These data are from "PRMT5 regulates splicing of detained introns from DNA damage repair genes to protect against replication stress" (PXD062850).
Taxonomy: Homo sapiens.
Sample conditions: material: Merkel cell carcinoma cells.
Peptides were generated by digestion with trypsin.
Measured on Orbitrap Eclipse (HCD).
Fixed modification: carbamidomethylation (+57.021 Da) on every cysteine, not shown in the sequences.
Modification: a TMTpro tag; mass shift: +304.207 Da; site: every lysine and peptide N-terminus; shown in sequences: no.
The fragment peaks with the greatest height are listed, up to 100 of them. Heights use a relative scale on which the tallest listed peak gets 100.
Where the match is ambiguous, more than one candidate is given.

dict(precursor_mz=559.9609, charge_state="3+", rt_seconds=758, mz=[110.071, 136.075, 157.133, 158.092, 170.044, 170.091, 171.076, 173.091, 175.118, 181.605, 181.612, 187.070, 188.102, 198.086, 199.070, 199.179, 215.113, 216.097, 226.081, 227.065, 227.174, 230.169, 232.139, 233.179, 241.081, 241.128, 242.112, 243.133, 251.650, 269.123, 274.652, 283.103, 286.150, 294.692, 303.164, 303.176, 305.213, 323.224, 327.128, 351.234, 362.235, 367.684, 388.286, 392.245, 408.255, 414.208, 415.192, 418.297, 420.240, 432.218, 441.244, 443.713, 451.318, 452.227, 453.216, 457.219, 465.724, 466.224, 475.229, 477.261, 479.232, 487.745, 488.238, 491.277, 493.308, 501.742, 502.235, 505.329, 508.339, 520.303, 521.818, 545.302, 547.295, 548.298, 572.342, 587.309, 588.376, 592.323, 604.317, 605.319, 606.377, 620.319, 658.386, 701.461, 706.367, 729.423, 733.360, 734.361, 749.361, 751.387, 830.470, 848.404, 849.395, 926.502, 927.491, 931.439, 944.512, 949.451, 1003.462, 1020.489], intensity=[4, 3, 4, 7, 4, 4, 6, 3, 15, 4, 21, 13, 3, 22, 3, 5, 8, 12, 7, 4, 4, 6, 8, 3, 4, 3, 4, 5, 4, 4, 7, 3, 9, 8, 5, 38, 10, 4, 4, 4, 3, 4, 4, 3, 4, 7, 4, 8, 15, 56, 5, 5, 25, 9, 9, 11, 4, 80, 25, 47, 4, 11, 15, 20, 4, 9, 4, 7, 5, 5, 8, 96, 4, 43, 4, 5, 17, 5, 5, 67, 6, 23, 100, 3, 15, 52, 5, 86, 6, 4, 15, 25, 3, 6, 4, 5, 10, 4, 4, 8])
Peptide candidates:
- GDAGENTALLEAGR, 0.99
Molecular formula: C63[13C]7H117N19[15N]2O26 | Calculated monoisotopic mass: 1676.8654 Da | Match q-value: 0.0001 | Protein match: E3 ubiquitin-protein ligase RNF149 (RNF149, Q8NC42) | Protein positions: 377-390 | Neutral mass: 1676.861 Da | Order not shown by the fragments: none
Annotation:
y1 175.118
y2 232.139
y3 303.176
y4 432.218
y5 545.302
y6 658.386
y7 729.423
y8 830.470
y9 944.512
b1 362.235
b2 477.261
b3 548.298
b4 605.319
b5 734.361
b6 848.404
b7 949.451
b8 1020.489
y1-NH3 158.092
y2-NH3 215.113
y3-NH3 286.150
y4-H2O 414.208
y4-NH3 415.192
y9-H2O 926.502
y9-NH3 927.491
b4-H2O 587.309
b7-H2O 931.439
b8-NH3 1003.462
a3 520.303
a5 706.367
internal TA 173.091
internal DA 187.070
internal NT-CO 188.102
internal NT-H2O 198.086
internal LL-CO 199.179
internal NT 216.097
internal LL 227.174
internal LE 243.133
cleaved tag 305.213